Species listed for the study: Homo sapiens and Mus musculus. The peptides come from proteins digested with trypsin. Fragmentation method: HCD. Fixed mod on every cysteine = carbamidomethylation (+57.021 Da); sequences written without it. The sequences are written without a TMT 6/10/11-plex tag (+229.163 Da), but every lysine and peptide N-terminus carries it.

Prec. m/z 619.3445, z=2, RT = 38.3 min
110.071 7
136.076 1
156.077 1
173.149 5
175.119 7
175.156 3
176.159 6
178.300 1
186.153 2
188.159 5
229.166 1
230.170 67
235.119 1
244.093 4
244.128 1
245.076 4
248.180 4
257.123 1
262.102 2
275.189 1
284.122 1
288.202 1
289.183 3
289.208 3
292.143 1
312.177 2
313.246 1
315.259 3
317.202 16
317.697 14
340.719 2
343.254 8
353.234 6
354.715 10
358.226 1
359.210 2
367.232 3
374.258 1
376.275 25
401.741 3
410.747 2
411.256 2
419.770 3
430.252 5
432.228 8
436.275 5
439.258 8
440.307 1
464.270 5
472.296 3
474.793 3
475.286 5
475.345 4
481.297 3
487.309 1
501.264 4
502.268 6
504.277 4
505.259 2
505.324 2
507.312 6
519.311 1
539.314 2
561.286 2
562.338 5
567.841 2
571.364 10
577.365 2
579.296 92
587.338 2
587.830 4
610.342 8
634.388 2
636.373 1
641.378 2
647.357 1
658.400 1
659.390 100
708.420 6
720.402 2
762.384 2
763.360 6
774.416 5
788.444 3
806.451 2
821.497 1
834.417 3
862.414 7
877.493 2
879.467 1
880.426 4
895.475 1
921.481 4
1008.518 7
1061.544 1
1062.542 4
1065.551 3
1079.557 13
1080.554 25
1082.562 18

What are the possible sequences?
SFDPGEK, probability 99%

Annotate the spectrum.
{"intact tag": 230.170, "internal PGE": 284.122, "a1": 289.208, "b1": 317.202, "y1": 376.275, "a2": 436.275, "b2": 464.270, "y2-H2O": 487.309, "b3-H2O": 561.286, "y3": 562.338, "b3": 579.296, "precursor-H2O++": 610.342, "y4-H2O": 641.378, "y4": 659.390, "y5": 774.416, "a6": 834.417, "b6": 862.414, "y6": 921.481}

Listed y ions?
y1, y3, y4, y5 and y6.

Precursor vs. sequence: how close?
Calculated m/z: 619.3451; error: -0.9 ppm.

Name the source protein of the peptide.
Activity-dependent neuroprotector homeobox protein 2 (Adnp2, Q8CHC8, Mus musculus), residues 40 to 46.

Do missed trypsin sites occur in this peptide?
The peptide contains none.